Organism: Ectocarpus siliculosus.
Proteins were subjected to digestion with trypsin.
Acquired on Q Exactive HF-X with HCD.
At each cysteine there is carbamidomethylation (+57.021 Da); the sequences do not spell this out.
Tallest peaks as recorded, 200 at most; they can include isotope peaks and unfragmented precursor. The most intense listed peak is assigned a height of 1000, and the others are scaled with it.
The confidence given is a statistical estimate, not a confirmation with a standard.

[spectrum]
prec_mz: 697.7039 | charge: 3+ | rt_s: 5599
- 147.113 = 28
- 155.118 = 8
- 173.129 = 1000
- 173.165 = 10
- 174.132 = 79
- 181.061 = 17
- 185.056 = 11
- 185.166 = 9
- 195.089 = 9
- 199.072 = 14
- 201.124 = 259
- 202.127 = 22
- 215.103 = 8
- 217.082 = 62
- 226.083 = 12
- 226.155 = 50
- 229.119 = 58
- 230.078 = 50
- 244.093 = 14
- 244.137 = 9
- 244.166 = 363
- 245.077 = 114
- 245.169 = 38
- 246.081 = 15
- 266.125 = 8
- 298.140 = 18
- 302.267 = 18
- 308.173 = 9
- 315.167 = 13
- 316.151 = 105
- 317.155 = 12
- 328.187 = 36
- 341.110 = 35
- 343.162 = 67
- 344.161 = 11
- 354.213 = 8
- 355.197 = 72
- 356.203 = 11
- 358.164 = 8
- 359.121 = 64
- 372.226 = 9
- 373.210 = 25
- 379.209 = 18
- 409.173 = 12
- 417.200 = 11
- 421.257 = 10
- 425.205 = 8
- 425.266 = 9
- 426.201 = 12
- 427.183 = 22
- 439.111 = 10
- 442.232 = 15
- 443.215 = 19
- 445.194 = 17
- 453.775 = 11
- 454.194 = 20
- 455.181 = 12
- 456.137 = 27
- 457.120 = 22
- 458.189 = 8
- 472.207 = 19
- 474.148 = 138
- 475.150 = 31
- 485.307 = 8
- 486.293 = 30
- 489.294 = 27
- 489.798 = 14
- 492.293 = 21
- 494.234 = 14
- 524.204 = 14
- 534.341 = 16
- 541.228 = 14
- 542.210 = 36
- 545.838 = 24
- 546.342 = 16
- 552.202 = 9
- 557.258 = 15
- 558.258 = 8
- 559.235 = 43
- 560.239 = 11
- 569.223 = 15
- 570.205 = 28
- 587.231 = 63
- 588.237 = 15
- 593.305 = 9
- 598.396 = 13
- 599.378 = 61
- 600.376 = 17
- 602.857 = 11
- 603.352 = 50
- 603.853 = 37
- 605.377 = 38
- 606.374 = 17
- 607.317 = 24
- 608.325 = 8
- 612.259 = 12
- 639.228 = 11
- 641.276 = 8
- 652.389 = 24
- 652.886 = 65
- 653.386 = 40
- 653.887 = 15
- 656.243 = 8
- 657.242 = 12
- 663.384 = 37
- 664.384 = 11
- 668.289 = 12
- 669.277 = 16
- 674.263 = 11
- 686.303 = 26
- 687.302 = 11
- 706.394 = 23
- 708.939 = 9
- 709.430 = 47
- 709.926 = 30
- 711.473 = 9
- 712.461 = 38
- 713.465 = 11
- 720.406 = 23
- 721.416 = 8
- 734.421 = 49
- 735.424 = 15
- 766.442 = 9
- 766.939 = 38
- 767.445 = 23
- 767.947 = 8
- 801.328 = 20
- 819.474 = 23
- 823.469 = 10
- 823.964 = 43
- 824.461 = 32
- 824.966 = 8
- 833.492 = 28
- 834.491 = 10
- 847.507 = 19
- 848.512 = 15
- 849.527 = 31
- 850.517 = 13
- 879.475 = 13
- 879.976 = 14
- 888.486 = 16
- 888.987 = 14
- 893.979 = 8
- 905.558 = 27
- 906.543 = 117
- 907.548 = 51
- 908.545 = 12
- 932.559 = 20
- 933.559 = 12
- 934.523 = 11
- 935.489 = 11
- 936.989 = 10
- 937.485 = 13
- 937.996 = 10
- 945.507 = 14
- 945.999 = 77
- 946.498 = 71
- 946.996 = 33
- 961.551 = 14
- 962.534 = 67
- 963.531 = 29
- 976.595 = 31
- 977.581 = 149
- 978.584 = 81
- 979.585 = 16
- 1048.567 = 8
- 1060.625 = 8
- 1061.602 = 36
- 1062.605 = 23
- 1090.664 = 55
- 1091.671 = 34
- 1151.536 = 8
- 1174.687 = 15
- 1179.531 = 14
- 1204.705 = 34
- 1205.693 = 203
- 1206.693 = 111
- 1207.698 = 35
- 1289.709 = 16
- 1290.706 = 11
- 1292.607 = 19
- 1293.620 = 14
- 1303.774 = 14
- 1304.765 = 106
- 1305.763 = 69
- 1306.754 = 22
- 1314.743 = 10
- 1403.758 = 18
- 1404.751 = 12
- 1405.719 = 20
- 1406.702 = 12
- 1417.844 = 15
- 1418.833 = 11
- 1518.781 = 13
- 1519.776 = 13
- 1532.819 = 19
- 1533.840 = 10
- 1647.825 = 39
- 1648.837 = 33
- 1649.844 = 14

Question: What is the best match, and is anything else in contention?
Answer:
1. SLDENDLVDIAGHILLQ(deam)PK, 0.99

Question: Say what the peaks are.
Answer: y1 147.11, a2 173.13, a2 isotope 174.13, GH internal 195.09, b2 201.12, b2 isotope 202.13, VD internal 215.10, DE-CO internal 217.08, EN-H2O internal 226.08, y2-H2O 226.16, LD internal 229.12, ND internal 230.08, EN internal 244.09, y2 244.17, DE internal 245.08, y2 isotope 245.17, DE internal isotope 246.08, AGH internal 266.13, b3-H2O 298.14, GHI internal 308.17, b3 316.15, b3 isotope 317.16, DLV internal 328.19, DEN-H2O internal 341.11, NDL internal 343.16, y3-H2O 355.20, y3-H2O isotope 356.20, LDE internal 358.16, DEN internal 359.12, y3 373.21, IAGH internal 379.21, a4 417.20, GHIL internal 421.26, y7²⁺ 425.27, b4-H2O 427.18, NDLV internal 442.23, DLVD internal 443.22, b4 445.19, y8²⁺ 453.78, LDEN internal 472.21, DEND internal 474.15, DEND internal isotope 475.15, y4 486.29, y9²⁺ 489.29, y9²⁺ isotope 489.80, b5-H2O 541.23, b5-NH3 542.21, y10²⁺ 545.84, y10²⁺ isotope 546.34, b5 559.24, b5 isotope 560.24, y5 599.38, y5 isotope 600.38, y11²⁺ 603.35, y11²⁺ isotope 603.85, y12²⁺ 652.89, y12²⁺ isotope 653.39, y12²⁺ 2nd isotope 653.89, b6-NH3 657.24, b6 674.26, y13²⁺ 709.43, y13²⁺ isotope 709.93, y6 712.46, y6 isotope 713.47, y14²⁺ 766.94, y14²⁺ isotope 767.45, y14²⁺ 2nd isotope 767.95, y15²⁺ 823.96, y15²⁺ isotope 824.46, y15²⁺ 2nd isotope 824.97, y7 849.53, y16-H2O²⁺ 879.48, y16-H2O²⁺ isotope 879.98, y16²⁺ 888.49, y16²⁺ isotope 888.99, y8 906.54, y8 isotope 907.55, y8 2nd isotope 908.55, y17-H2O²⁺ 936.99, y17-NH3²⁺ 937.49, y17²⁺ 946.00, y17²⁺ isotope 946.50, y17²⁺ 2nd isotope 947.00, y9 977.58, y9 isotope 978.58, y9 2nd isotope 979.59, y10 1090.66, y10 isotope 1091.67, y11 1205.69, y11 isotope 1206.69, y11 2nd isotope 1207.70, y12 1304.77, y12 isotope 1305.76, y13 1417.84

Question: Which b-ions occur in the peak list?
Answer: b2, b3, b4, b5 and b6.

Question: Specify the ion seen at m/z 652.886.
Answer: At m/z 652.886 the ion is y12²⁺, which denotes the last 12 residues (VDIAGHILLQPK), charge 2+.